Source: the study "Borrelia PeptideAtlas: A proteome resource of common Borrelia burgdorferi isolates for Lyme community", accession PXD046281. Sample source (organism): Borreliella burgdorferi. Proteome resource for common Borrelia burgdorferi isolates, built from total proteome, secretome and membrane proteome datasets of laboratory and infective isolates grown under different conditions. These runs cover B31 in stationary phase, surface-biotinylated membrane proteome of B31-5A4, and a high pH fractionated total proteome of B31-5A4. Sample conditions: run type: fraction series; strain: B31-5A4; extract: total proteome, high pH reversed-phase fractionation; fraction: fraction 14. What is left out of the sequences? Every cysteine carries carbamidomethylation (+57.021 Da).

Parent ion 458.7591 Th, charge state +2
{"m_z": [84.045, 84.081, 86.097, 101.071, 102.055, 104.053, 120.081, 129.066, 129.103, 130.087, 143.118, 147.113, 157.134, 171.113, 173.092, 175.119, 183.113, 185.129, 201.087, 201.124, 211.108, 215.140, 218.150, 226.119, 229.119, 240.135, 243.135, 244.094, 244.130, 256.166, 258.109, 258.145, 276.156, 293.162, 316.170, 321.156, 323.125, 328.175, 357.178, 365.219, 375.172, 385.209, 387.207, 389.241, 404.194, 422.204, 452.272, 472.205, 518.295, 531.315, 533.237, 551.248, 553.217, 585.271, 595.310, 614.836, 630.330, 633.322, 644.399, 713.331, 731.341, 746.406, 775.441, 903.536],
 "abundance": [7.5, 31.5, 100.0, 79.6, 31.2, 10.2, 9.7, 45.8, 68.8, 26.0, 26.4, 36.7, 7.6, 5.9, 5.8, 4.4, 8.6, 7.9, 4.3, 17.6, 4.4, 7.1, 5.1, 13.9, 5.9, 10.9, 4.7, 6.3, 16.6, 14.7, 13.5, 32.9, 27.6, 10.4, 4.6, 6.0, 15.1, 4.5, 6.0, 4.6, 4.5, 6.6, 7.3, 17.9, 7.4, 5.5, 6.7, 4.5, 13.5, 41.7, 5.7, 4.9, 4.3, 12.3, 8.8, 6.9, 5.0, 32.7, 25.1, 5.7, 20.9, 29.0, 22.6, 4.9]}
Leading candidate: (ac)-KIN(deam)NKEK (95%)
Formula: C39H69N11O14
Calculated monoisotopic mass: 915.5025 Da
Bonds covered: 5 of 6
Neutral mass: 915.504 Da
Residues whose order the peaks leave open: N4-K5
Labelled peaks: imm. E-H2O 84.045, imm. K-NH3 84.081, imm. L/I 86.097, imm. E 102.055, y1-H2O 129.103, y1-NH3 130.087, a1 143.118, y1 147.113, b1 171.113, y2-H2O 258.145, y2 276.156, y4 518.295, y5 633.322, y6 746.406